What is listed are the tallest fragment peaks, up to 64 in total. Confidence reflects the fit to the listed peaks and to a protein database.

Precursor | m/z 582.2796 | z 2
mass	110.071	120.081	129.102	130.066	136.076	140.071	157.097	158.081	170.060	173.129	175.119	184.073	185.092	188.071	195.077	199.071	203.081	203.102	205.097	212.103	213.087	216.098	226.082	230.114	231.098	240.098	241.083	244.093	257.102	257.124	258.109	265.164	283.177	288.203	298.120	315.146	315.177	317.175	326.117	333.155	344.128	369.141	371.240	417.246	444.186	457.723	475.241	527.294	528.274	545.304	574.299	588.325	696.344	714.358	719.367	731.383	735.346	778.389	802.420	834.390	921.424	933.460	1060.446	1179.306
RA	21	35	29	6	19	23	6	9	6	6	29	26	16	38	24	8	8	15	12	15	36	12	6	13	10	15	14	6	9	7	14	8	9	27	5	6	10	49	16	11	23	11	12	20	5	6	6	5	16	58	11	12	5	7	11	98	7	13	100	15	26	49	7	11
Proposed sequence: ETMAWQEIR, probability 99%
PTMs: none
Elemental formula: C50H78N14O16S
Theoretical neutral mass: 1162.5441 Da
Error: +0.5 ppm
Cleavages seen: 7 of 8
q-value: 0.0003
Protein: Complement C2 (C2, P06681)
Position in protein: 360-368
Neutral mass: 1162.545 Da
Residues whose order the peaks leave open: E1-T2
Identified fragments: y1+ 175.12; y2+ 288.20; y3+ 417.25; y4+ 545.30; y5+ 731.38; y6+ 802.42; y7+ 933.46; b2+ 231.10; y4-H2O+ 527.29; y4-NH3+ 528.27; y5-NH3+ 714.36; b2-H2O+ 213.09; b3-H2O+ 344.13; a2+ 203.10; int(QE-CO) 230.11; int(QE-H2O) 240.10; int(QE) 258.11; int(WQ) 315.15; int(WQE) 444.19
Looks chimeric with: NESDMIRNW (2+, m/z 582.76): y1+ 205.10; b2+ 244.09; y3+ 475.24; y4+ 588.33; y5+ 719.37; y6+ 834.39; y7+ 921.42

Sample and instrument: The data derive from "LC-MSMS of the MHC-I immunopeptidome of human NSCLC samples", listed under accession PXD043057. The sample comes from Homo sapiens. Recorded for this sample: material: lung tumor tissue; clinical group: non-small cell lung carcinoma; extract: MHC class I immunoprecipitation (W6/32), eluted peptides. The peptides were analyzed without enzymatic digestion. Instrument: orbitrap.